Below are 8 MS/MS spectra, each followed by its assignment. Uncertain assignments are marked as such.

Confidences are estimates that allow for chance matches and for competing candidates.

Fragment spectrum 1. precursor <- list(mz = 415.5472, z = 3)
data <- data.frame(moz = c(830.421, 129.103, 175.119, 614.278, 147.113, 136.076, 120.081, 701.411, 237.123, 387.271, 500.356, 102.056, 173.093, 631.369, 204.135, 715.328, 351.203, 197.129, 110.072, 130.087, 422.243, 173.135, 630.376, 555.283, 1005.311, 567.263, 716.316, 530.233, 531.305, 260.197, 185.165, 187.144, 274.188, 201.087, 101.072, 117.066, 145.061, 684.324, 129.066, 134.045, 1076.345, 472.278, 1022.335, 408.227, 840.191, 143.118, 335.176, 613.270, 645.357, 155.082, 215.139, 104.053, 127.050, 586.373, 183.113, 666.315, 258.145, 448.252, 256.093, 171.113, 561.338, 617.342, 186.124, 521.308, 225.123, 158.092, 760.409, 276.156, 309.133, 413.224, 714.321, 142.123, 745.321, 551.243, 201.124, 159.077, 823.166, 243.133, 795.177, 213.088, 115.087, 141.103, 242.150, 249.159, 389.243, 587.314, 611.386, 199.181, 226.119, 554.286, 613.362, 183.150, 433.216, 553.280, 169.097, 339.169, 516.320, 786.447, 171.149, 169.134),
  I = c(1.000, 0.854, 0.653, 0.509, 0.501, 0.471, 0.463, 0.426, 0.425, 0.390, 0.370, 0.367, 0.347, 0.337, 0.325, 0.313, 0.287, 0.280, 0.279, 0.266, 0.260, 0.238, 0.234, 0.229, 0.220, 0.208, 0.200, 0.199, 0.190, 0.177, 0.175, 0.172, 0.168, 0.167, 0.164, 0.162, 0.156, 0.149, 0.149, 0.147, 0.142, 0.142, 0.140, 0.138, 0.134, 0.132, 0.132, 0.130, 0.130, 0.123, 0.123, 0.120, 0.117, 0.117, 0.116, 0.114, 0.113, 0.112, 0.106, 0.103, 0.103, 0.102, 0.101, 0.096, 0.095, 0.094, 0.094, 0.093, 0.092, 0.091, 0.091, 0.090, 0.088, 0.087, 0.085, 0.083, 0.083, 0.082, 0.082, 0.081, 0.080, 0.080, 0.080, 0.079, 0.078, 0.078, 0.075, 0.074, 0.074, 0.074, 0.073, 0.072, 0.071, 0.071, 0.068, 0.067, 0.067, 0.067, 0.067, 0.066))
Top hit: no reliable match

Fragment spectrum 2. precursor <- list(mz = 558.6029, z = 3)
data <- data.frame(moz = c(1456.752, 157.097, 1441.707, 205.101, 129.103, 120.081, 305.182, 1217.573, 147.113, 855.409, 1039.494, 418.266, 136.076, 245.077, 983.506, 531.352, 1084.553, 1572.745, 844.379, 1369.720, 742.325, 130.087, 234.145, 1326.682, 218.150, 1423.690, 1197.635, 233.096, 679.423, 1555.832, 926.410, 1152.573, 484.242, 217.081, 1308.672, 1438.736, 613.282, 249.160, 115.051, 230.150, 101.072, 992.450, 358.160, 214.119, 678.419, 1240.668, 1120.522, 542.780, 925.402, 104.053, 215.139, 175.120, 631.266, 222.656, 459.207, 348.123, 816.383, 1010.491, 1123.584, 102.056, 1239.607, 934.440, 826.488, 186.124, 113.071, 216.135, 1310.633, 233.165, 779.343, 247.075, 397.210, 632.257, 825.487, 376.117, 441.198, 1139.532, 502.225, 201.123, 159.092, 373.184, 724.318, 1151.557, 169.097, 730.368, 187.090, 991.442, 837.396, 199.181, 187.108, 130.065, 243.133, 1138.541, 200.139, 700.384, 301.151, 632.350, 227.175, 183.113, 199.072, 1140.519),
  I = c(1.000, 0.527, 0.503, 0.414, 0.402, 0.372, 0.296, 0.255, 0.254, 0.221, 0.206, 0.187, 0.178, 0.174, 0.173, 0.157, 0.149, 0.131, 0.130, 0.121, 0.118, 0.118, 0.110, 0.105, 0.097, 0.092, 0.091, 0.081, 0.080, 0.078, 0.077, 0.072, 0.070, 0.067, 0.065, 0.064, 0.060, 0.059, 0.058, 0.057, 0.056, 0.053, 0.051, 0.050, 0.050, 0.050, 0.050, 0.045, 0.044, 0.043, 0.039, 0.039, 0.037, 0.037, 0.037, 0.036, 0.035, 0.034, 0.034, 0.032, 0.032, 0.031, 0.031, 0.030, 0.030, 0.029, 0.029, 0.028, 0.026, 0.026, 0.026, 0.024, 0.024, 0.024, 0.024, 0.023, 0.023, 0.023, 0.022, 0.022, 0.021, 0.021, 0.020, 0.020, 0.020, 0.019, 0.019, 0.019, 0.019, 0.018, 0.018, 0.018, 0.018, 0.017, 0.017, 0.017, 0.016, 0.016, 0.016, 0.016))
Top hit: unidentified

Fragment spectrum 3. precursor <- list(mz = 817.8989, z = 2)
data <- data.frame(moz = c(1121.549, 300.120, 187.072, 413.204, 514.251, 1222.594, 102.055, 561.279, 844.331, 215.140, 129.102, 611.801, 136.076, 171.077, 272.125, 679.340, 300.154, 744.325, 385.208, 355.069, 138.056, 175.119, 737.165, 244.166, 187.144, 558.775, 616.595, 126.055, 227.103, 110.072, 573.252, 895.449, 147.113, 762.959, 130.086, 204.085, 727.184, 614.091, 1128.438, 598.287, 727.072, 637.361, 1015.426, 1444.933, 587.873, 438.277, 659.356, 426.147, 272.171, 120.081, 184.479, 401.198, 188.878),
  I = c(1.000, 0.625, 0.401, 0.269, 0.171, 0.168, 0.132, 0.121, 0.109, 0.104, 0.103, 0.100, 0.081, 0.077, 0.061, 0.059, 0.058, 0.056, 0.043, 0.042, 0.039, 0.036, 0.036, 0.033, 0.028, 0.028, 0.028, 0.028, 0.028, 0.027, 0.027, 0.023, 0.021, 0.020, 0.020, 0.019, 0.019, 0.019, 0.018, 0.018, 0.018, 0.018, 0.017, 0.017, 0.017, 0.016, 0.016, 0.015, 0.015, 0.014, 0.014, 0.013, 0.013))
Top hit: none found

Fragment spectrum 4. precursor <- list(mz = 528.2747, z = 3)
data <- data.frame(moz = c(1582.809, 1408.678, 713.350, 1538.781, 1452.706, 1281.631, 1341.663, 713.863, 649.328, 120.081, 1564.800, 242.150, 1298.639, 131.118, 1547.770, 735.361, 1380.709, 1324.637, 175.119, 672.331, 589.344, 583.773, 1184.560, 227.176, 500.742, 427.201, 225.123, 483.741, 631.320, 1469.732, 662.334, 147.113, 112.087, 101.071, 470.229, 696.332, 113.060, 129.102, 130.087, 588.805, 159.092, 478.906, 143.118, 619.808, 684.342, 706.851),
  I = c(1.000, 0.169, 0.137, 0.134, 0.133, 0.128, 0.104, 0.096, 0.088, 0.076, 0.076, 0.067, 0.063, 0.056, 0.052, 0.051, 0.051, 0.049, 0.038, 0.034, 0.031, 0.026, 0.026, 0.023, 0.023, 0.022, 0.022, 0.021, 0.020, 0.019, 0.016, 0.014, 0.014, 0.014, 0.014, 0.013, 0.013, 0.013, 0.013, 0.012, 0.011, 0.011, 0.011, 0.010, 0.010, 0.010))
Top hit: no confident match

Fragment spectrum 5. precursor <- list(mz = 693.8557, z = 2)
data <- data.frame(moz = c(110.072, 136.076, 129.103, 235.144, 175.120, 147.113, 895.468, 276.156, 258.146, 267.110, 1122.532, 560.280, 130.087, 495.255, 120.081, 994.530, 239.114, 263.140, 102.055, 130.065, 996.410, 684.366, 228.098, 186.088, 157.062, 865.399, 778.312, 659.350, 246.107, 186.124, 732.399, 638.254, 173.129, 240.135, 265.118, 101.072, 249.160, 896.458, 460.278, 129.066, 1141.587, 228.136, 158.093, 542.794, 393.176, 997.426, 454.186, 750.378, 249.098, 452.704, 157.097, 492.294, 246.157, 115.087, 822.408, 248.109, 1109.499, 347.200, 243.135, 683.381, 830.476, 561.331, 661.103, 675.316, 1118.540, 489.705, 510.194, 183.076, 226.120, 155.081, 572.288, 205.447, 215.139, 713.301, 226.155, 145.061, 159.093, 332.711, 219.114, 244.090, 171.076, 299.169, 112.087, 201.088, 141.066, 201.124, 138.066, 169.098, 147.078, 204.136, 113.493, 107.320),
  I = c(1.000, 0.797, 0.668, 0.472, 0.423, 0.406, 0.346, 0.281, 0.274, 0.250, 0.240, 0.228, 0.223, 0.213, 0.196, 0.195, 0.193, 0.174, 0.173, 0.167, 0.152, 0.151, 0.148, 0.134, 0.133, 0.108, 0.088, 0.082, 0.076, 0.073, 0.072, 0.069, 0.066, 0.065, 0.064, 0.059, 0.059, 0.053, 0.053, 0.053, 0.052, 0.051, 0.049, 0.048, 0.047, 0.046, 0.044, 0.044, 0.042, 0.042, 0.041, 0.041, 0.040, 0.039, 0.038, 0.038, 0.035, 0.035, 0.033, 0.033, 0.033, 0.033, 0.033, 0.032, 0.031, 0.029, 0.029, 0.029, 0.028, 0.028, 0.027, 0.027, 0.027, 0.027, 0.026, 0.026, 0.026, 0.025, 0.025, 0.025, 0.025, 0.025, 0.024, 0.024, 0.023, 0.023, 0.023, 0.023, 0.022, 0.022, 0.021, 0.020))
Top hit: SSAFVYNDTVKR (low)
Assigned peaks:
mz,ion
175.12,y1
732.40,y6
895.47,y7
994.53,y8
1141.59,y9
246.11,b3
393.18,b4
158.09,y1-NH3
157.06,b2-H2O
228.10,b3-H2O
147.08,a2
112.09,imm R-NH3
120.08,imm F
136.08,imm Y

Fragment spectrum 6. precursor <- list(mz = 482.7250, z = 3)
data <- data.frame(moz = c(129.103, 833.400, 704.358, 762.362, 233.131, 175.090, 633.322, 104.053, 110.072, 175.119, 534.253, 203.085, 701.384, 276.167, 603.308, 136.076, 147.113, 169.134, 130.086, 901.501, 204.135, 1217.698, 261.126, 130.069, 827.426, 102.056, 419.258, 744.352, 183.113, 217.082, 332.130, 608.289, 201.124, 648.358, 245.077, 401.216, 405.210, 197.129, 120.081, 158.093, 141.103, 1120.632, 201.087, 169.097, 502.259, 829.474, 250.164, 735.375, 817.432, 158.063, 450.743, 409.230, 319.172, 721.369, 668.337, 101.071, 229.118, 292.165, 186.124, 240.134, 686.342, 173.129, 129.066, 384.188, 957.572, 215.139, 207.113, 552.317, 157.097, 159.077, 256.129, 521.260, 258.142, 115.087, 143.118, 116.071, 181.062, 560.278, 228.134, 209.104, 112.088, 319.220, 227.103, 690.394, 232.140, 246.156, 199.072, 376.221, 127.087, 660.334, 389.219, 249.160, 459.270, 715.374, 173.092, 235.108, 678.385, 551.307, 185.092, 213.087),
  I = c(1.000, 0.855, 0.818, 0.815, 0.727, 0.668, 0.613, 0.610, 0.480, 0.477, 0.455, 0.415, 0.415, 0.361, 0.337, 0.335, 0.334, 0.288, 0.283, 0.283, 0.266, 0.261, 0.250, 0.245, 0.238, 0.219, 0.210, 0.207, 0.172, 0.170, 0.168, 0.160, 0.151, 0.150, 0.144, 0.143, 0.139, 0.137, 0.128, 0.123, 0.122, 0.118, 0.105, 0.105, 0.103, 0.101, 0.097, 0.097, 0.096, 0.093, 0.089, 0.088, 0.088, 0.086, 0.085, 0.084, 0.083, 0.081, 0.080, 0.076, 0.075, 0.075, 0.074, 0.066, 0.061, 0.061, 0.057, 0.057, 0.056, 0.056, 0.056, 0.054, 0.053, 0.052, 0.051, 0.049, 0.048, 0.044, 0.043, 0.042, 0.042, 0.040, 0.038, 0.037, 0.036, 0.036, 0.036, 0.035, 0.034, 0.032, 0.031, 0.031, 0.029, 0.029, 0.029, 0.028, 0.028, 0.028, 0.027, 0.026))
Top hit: unidentified

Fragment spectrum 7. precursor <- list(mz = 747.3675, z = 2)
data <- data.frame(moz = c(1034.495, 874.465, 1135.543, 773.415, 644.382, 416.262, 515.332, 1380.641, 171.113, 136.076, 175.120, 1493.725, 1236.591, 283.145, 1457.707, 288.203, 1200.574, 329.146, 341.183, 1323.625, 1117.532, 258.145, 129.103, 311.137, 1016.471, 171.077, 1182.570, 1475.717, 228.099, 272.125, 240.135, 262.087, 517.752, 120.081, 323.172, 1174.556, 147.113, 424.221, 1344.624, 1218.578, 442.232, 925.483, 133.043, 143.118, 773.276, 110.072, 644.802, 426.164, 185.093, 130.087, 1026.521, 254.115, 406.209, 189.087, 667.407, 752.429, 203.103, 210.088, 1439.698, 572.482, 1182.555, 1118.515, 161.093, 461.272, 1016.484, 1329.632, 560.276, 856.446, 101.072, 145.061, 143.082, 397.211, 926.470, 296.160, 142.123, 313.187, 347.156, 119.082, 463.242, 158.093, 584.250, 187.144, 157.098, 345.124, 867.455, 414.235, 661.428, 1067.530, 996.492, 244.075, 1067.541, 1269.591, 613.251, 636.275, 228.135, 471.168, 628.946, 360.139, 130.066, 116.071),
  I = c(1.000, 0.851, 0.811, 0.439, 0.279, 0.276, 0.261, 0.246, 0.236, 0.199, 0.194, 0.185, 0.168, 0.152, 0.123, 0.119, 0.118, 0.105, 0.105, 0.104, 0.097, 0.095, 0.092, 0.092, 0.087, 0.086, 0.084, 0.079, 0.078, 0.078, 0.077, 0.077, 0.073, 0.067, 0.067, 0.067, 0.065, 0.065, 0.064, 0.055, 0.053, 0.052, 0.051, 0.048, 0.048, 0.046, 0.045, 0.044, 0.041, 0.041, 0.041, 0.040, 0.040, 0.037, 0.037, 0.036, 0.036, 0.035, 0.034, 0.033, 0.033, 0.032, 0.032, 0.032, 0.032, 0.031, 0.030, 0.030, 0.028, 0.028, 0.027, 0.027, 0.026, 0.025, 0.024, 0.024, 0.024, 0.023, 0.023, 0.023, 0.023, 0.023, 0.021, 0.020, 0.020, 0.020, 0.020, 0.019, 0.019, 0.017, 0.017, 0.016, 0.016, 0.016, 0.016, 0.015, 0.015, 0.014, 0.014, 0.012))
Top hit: unidentified

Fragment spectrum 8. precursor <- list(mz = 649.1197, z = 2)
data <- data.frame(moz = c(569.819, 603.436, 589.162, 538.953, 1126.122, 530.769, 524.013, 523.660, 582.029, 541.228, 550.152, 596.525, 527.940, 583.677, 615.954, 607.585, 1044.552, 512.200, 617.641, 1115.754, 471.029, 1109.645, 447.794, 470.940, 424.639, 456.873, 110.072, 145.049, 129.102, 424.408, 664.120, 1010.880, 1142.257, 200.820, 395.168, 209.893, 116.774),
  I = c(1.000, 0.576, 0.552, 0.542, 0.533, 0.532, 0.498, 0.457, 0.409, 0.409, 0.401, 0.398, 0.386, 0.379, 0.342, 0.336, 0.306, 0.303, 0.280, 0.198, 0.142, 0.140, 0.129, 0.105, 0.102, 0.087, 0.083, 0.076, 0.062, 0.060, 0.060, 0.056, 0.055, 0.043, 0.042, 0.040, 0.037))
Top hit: no confident match

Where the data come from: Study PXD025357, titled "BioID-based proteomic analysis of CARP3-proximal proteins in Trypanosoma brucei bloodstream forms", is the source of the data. Source species: Trypanosoma brucei. The study asks which proteins lie close to the flagellar tip protein CARP3, which is needed for social motility and tsetse fly salivary gland colonization in Trypanosoma brucei. Digestion: trypsin. Data acquired on Q Exactive. Fragments with a clear isotope pattern were recalculated as singly charged ions.